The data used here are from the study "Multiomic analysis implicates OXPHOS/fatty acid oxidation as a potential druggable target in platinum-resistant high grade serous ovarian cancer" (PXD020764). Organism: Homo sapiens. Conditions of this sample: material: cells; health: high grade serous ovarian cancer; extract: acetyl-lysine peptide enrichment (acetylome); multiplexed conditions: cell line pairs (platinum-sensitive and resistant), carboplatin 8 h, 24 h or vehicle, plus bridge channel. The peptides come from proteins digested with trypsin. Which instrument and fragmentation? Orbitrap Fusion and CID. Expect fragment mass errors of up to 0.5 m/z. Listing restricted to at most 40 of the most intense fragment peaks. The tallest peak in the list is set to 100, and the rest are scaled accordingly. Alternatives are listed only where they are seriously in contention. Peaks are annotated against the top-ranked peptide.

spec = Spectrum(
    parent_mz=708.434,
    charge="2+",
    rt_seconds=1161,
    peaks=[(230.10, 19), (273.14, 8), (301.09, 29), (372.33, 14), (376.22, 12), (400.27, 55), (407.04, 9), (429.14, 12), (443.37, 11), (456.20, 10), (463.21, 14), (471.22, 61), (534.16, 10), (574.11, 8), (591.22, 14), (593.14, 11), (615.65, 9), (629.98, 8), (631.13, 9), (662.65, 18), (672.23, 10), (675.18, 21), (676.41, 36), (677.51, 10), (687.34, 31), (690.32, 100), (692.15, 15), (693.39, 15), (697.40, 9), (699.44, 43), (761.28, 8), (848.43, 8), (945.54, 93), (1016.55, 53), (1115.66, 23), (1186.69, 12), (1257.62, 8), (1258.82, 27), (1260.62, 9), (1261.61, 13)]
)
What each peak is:
y1+	376.22
y2+	463.21
y3+	591.22
y4+	761.28
y5+	848.43
y6+	945.54
y7+	1016.55
y8+	1115.66
b1+	301.09
b2+	400.27
b3+	471.22
y3-NH3+	574.11
a1+	273.14
a3+	443.37
a2+ or y4-H2O++	372.33
p-H2O++	699.44
Proposed sequence: [TMT6plex]-AVAPSK[Acetyl]QSK[TMT6plex]
ID confidence: 99%
Mods: a TMT 6/10/11-plex tag on the N-terminus, acetylation on K6 and a TMT 6/10/11-plex tag on K9 | Chemical formula: C57[13C]8H112N14[15N]2O18 | Calculated monoisotopic mass: 1414.8550 Da | Share of listed intensity explained: 51% | Bonds covered: 8 of 8 | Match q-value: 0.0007 | Protein match: CCAAT/enhancer-binding protein gamma (CEBPG, P53567) | Residues: 45-53